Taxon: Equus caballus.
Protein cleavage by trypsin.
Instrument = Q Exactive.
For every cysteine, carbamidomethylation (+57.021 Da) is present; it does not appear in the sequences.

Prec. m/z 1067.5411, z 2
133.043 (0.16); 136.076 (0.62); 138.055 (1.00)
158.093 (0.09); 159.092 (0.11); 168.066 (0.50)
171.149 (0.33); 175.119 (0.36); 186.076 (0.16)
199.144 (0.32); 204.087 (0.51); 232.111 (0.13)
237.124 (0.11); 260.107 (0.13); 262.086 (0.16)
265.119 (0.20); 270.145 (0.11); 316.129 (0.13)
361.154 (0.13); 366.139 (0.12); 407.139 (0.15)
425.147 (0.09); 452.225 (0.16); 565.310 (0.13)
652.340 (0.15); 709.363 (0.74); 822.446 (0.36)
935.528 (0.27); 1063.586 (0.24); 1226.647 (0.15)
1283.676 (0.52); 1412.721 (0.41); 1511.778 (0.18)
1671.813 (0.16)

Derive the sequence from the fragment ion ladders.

The precursor's neutral mass is 2133.068 Da, given m/z 1067.5411 and charge 2+.

y-ion series, C-terminus onward, starting at 19.018 (water plus a proton):
y1 175.119: +156.101 = R
y3 452.225: +277.106 = maybe N + Y; order not shown
y4 565.310: +113.085 = L/I
y5 652.340: +87.030 = S
y6 709.363: +57.023 = G
y7 822.446: +113.083 = L/I
y8 935.528: +113.082 = L/I
y9 1063.586: +128.058 = Q
y10 1226.647: +163.061 = Y
y11 1283.676: +57.029 = G
y12 1412.721: +129.045 = E
y13 1511.778: +99.057 = V
y14 1671.813: +160.035 = C(+57.02)
Spacing between the final y ion and MH+: 462.26 = an unresolved gap

Putting the steps together: {462.26}CVEGYQLLGSL{277.106}R. This is not a full sequence. L stands for leucine or isoleucine, which have the same mass.

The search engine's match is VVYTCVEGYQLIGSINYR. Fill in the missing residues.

The gap of 462.26 is VVYT, calculated 462.248.
The gap of 277.106 is NY, calculated 277.106.
Calculated mass 2133.056 Da; observed 2133.068 Da.

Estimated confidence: high, 99%
Fragment assignments: 133.043 immonium C(cam), 136.076 immonium Y, 158.093 y1-17, 171.149 a2, 175.119 y1, 199.144 b2, 232.111 internal CV-28, 237.124 internal YT-28, 260.107 internal CV, 262.086 internal TC, 265.119 internal YT, 361.154 internal TCV, 407.139 internal YTC-18, 425.147 internal YTC, 452.225 y3, 565.310 y4, 652.340 y5, 709.363 y6, 822.446 y7, 935.528 y8, 1063.586 y9, 1226.647 y10, 1283.676 y11, 1412.721 y12, 1511.778 y13, 1671.813 y14